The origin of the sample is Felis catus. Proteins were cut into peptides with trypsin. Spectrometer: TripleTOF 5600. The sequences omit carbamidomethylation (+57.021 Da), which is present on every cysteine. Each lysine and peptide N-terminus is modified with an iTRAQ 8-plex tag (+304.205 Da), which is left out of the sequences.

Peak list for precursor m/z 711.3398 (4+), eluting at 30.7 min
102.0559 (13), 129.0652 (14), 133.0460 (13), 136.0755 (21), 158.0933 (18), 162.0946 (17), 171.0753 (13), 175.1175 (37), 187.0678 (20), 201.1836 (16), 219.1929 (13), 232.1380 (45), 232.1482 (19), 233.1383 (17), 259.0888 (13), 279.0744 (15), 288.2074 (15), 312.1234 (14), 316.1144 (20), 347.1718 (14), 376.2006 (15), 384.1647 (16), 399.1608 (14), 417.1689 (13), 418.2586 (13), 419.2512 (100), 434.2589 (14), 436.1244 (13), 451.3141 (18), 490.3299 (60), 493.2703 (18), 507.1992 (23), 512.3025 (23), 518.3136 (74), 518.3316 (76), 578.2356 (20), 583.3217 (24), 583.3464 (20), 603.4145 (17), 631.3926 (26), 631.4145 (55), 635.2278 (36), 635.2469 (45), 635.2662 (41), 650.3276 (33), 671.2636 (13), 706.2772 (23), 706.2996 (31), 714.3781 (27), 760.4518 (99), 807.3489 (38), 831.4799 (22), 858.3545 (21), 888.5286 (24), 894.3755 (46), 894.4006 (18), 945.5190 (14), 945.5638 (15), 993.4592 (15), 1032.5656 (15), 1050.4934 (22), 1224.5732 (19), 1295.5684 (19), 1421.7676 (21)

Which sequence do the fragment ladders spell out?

Precursor m/z = 711.3398, charge = 4+, neutral mass = 2841.330 Da.

Reading from the C-terminal end, the y series starts at water plus a proton (19.018):
y1 175.1175: +156.0997 = R
y2 232.1380: +57.0205 = G
y3 347.1718: +115.0338 = D
y4 507.1992: +160.0274 = C(+57.02)
y5 578.2356: +71.0364 = A
y6 635.2662: +57.0306 = G
y7 706.2996: +71.0334 = A
y8 807.3489: +101.0493 = T
y9 894.3755: +87.0266 = S
y10 993.4592: +99.0837 = V
y ion 1295.5684: +302.1092 = a gap (residues unknown)
Step from the last y ion to MH+: 1546.77 = a gap (residues unknown)

From the N-terminus, the b series, with one proton (1.007) as its origin:
b1 419.2512: +418.2439 = N with the terminal +304.21
b2 518.3316: +99.0804 = V
b3 631.4145: +113.0829 = L/I
b4 760.4518: +129.0373 = E
b5 831.4799: +71.0281 = A
b ion 945.5190: +114.0391 = tentatively N, or G + G
b ion 1032.5656: +87.0466 = S

From b 1032.5656, y 1295.5684 and the neutral mass: 515.21 = a gap (residues unknown)

Sequence with mass gaps: NVLEA[gap 114.0391]S[gap 515.21][gap 302.1092]VSTAGACDGR. L = Leu or Ile.

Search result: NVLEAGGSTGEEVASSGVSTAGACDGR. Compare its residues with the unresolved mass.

The gap of 114.0391 is GG, calculated 114.043.
The gap of 515.21 is TGEEV, calculated 515.223.
The gap of 302.1092 is ASSG, calculated 302.123.
The whole peptide comes to 2841.335 Da, against 2841.330 measured.

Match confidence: firm
Peak annotations: 419.2512 b1, 760.4518 b4, 518.3316 b2, 490.3299 a2, 631.4145 b3, 894.3755 y9, 232.1380 y2, 635.2662 y6, 807.3489 y8, 175.1175 y1, 706.2996 y7, 507.1992 y4, 831.4799 b5, 578.2356 y5, 316.1144 internal-GEE, 1295.5684 y14, 158.0933 y1-NH3, 603.4145 a3, 1032.5656 b8, 993.4592 y10, 347.1718 y3, 129.0652 internal-AG, 945.5190 b7, 102.0559 immonium E